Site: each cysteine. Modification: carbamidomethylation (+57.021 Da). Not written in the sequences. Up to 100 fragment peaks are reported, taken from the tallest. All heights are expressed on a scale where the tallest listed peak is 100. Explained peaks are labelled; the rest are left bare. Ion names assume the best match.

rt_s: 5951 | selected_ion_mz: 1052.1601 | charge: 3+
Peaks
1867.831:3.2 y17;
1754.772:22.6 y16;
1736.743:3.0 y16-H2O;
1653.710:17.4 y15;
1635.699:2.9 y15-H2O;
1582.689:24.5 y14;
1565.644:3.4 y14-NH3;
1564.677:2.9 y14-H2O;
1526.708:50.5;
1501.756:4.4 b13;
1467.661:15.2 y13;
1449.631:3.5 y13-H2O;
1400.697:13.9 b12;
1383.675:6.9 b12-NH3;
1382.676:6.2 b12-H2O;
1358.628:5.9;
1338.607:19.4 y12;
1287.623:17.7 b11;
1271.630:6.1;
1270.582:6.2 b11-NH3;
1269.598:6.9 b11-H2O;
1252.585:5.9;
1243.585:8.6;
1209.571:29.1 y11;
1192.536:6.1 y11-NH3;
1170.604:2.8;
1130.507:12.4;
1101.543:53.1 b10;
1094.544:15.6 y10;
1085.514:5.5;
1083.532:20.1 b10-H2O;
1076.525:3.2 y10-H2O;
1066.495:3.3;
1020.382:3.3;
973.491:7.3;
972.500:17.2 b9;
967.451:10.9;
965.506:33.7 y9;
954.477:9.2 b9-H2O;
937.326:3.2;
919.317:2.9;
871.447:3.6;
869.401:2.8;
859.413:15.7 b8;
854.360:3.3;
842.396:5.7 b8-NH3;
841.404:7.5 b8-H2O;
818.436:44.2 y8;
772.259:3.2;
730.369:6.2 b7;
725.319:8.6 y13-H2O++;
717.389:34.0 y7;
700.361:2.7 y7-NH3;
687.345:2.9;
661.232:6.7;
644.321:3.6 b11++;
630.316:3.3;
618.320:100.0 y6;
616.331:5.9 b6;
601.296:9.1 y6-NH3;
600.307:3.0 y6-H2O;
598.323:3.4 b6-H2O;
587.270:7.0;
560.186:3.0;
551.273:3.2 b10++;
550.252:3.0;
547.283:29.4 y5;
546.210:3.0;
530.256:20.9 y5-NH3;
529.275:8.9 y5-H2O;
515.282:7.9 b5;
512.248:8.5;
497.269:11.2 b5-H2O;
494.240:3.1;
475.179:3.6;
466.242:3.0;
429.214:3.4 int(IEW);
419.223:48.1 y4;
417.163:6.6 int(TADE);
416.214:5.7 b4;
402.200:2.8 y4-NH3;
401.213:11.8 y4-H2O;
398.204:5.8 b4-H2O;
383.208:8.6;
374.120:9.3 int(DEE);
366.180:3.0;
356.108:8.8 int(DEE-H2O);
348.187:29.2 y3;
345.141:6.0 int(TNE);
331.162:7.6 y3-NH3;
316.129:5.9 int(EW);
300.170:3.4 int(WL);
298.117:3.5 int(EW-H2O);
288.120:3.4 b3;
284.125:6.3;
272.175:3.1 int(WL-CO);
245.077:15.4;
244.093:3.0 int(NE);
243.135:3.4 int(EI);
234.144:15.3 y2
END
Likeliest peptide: ETGKVTNEIEWLTADEEDEFTVAQANSK
Reliability: 0.99
Other possibilities: -
Mass error: -1.3 ppm; Intensity explained: 80%; Protein: DNA-directed RNA polymerase subunit beta (rpoB, Q8DS46); Protein positions: 557-584; Order taken from the database: E1-G3, S27-K28
Looks chimeric with: EDLGYPADLYLEGSDQYR (2+), giving 245.077 = b2, 466.242 = y3, 854.360 = y7, 967.451 = y8, 1130.507 = y9, 1358.628 = y11, 1526.708 = y13

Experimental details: The specimen is from Streptococcus mutans serotype C. Sample conditions: material: cytoplasmic membrane; medium: Terleckyj defined medium; genotype: srtA deletion. Peptides were generated by digestion with trypsin. Recorded on Q Exactive HF.